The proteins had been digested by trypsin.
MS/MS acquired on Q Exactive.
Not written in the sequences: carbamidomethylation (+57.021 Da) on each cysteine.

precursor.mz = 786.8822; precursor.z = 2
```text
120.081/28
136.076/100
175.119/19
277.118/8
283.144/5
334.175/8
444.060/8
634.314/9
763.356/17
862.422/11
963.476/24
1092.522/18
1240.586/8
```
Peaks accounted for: 175.119 y1 | 634.314 y5 | 763.356 y6 | 862.422 y7 | 963.476 y8 | 1092.522 y9 | 334.175 b3 | 277.118 internal-FE | 120.081 immonium F | 136.076 immonium Y
ID: LGYFETVETETQR (confidence 0.99)
PTMs: none
Formula: C69H105N17O25
Monoisotopic mass: 1571.7468 Da
Precursor error: +2.0 ppm
Share of listed intensity explained: 92%
Bond coverage: 7 of 12
Neutral mass: 1571.750 Da
Order not fixed by the main ion series: L1-Y3, T9-Q12